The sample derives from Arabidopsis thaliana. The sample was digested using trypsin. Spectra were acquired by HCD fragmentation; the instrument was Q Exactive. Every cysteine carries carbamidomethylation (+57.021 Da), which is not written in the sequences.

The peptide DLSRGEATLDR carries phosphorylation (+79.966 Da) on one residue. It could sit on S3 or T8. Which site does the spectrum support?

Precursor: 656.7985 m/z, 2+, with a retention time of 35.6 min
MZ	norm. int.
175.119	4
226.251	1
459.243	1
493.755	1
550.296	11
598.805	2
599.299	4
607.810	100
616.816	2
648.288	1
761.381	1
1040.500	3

On the basis of y8^2 at 459.243 and y7 at 761.381, the site that fits is S3, not T8. The peptide is DLS(+79.97)RGEATLDR; the site is S3.

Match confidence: confident, 99%
Peaks accounted for: 175.119 [y1], 459.243 [y8^2], 493.755 [y9-98^2], 550.296 [y10-98^2], 607.810 [precursor-98^2], 648.288 [precursor-17^2], 761.381 [y7], 1040.500 [b10-98]